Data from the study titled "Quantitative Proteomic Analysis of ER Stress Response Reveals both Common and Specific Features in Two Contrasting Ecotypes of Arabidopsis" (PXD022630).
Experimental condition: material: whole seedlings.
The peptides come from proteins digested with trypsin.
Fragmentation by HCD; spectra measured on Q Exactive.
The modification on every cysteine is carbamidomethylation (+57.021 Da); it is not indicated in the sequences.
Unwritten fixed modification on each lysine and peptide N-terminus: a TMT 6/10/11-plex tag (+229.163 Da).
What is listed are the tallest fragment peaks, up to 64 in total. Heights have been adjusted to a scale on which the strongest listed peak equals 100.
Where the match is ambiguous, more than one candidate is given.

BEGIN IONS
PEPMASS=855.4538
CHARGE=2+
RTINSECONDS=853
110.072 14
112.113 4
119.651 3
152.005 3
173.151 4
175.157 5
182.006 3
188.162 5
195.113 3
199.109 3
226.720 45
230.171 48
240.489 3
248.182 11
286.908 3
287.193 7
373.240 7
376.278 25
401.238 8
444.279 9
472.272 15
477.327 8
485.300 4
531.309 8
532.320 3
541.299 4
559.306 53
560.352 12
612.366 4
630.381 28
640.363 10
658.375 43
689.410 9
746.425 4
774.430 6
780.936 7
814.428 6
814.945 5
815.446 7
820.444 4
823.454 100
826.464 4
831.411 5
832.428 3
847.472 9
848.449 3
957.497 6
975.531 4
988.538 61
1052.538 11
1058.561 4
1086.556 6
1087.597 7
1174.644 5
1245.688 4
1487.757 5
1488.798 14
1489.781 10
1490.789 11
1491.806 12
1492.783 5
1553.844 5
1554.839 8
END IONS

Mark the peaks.
whole tag (230.17), b1 (287.19), a2 (373.24), y1 (376.28), b2 (401.24), a3 (444.28), b3 (472.27), y2 (477.33), a4 (531.31), a4 isotope (532.32), b4-H2O (541.30), b4 (559.31), a5 (630.38), b5-H2O (640.36), b5 (658.38), y4-CH4SO (689.41), y5-CH4SO (820.44), precursor-CH4SO 2+ (823.45), b7 (826.46), b8 (957.50), y7-CH4SO (988.54), y7 (1052.54), a9 (1058.56), b9 (1086.56), y8-CH4SO (1087.60), y9-CH4SO (1174.64), y10-CH4SO (1245.69)

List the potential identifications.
{"GNASVPAMEM[Oxidation]TK": 0.90}

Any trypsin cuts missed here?
Missed sites: 0.

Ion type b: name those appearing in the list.
b1, b2, b3, b4, b5, b7, b8 and b9.

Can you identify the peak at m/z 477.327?
m/z 477.327 is identified as y2, representing the last 2 residues (TK), charge 1+.